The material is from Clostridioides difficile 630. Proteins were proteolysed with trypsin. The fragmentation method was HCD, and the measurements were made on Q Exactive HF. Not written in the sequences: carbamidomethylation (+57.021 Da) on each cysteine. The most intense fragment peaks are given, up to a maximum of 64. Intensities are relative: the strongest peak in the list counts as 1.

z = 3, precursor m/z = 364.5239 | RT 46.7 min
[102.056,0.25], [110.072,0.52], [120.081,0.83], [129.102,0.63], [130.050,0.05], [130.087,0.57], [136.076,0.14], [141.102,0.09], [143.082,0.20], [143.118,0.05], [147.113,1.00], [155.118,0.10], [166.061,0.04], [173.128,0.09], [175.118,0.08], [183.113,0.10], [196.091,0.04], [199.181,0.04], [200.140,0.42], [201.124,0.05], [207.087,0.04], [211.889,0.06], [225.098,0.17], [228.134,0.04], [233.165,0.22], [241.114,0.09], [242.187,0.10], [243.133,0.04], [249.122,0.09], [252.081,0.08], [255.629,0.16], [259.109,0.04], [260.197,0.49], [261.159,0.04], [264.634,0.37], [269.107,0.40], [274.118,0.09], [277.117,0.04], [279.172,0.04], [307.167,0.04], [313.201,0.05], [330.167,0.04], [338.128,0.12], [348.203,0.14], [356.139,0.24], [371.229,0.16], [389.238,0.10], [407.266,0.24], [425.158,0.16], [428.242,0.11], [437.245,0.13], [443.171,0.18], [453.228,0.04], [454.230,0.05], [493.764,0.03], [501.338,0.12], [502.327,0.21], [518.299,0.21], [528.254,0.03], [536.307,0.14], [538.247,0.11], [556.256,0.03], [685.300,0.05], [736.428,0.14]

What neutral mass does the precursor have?
1090.550 Da. Working: subtract the proton mass 1.00728 from the m/z, then multiply by 3.

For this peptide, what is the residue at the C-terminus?
Lysine, symbol K.

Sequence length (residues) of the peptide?
Residues: 9.

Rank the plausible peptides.
SMHSLEFIK 99%

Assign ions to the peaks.
102.056 [immonium E], 110.072 [immonium H], 120.081 [immonium F], 129.102 [y1-H2O], 130.087 [y1-NH3], 147.113 [y1], 173.128 [internal SL-CO], 183.113 [internal SL-H2O], 201.124 [internal SL], 207.087 [internal HS-H2O], 225.098 [internal HS], 233.165 [internal FI-CO], 241.114 [internal MH-CO], 242.187 [y2-H2O], 243.133 [internal LE], 249.122 [internal EF-CO], 259.109 [internal EF-H2O], 260.197 [y2], 261.159 [internal FI], 269.107 [internal MH], 277.117 [internal EF], 330.167 [internal SLE], 338.128 [b3-H2O], 356.139 [b3], 407.266 [y3], 425.158 [b4-H2O], 428.242 [y7-H2O++], 437.245 [y7++], 443.171 [b4], 493.764 [y8-H2O++], 518.299 [y4-H2O], 536.307 [y4], 538.247 [b5-H2O], 556.256 [b5], 685.300 [b6], 736.428 [y6]

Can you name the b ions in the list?
b3, b4, b5 and b6.